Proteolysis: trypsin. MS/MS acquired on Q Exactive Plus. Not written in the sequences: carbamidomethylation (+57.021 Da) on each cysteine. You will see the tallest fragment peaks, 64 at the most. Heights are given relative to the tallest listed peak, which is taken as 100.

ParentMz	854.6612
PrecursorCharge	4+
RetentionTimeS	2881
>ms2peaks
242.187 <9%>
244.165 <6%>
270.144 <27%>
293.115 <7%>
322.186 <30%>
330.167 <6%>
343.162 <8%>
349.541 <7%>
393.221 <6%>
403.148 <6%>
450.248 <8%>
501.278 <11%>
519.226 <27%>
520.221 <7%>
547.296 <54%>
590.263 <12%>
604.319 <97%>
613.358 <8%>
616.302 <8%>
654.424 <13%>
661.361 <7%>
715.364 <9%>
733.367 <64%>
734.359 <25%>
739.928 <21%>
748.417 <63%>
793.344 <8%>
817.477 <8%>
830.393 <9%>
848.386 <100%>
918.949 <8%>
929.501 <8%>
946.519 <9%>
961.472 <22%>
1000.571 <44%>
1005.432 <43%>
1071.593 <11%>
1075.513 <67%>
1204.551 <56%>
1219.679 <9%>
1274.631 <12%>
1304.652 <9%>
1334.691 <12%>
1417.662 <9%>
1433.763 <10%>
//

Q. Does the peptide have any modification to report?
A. No, nothing to report.

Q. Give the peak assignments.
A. 322.186 is y(2) +FR | 393.221 is y(3) +A | 450.248 is y(4) +G | 547.296 is y(5) +P | 604.319 is y(6) +G | 733.367 is y(7) +E | 848.386 is y(8) +D | 961.472 is y(9) +L | 1075.513 is y(10) +N | 1204.551 is y(11) +E | 1417.662 is y(13) +NV | 242.187 is b(2) +LK | 654.424 is b(6) | 817.477 is b(7) +Y | 946.519 is b(8) +E | 1334.691 is b(12) | 1433.763 is b(13) +V | 715.364 is y(7)-H2O | 830.393 is y(8)-H2O | 929.501 is b(8)-NH3 | 330.167 is internal TEV | 343.162 is internal NVE | 403.148 is internal TGDE

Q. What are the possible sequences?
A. LKLDALYEGTTEVTGDEYNVENLDEGPGAFR
Confidence in the match: 99%